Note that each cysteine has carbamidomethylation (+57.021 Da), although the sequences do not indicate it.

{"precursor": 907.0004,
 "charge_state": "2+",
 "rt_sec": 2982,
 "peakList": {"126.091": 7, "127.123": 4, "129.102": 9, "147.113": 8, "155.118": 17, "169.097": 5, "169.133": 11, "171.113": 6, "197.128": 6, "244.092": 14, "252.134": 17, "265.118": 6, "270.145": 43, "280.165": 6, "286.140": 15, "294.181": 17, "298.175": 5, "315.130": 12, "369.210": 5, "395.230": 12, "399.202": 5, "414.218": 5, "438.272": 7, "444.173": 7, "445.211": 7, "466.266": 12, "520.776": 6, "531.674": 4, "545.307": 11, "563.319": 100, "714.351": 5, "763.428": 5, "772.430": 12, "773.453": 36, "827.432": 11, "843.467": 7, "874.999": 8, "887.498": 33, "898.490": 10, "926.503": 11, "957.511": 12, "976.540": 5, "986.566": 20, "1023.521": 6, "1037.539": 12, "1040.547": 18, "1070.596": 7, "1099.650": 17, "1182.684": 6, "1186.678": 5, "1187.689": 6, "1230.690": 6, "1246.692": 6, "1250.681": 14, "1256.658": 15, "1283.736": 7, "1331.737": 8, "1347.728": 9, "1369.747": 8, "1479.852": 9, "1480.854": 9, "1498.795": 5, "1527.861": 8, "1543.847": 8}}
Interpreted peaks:
  147.113 y1 +K
  294.181 y2 +F
  395.230 y3 +T
  563.319 y5 +PA
  773.453 y7 +PL
  887.498 y8 +N
  986.566 y9 +V
  1099.650 y10 +L
  1246.692 y11 +M[Oxidation]
  1543.847 y14 +PVT
  772.430 y14^2
  155.118 b1 +[Delta:H(2)C(2)]-K
  270.145 b2 +D
  466.266 b4 +PV
  714.351 b6 +TM[Oxidation]
  827.432 b7 +L
  926.503 b8 +V
  1040.547 b9 +N
  520.776 b9^2
  1250.681 b11 +PL
  1347.728 b12 +P
  129.102 y1-H2O
  545.307 y5-H2O
  1182.684 y11-CH4SO
  1283.736 y12-CH4SO
  1479.852 y14-CH4SO
  763.428 y14-H2O^2
  252.134 b2-H2O
  976.540 b9-CH4SO
  1023.521 b9-NH3
  1186.678 b11-CH4SO
  127.123 a1
  438.272 a4
  874.999 prec-CH4SO^2
  898.490 prec-NH3^2
  169.097 internal-PA
  169.133 internal-PV-CO
  197.128 internal-PV
  280.165 internal-PVT-H2O
  298.175 internal-PVT
  445.211 internal-PVTM[Oxidation]
  1187.689 b11-CH4SO iso1
  1480.854 y14-CH4SO iso1
Candidates:
1) [Delta:H(2)C(2)]-KDPVTM[Oxidation]LVNPLPATFK (more likely than not, 80%)
2) [Delta:H(2)C(2)]-KDP[Oxidation]VTMLVNPLPATFK (less likely, 5%)
The fragments leave the site open.
Neutral mass: 1811.986 Da

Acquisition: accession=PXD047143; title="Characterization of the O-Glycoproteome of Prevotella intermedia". Species of origin: Prevotella intermedia ATCC 25611 = DSM 20706. Cells lysed and fractionated; SDS-PAGE into 12 gel segments, in-gel trypsin digestion; Dionex UHPLC with Orbitrap Fusion Lumos, FAIMS, HCD/CID/ETD/EThcD. Conditions of this sample: strain: ATCC 25611. Enzyme used for proteolysis: trypsin. Analysis was carried out on Orbitrap Fusion Lumos.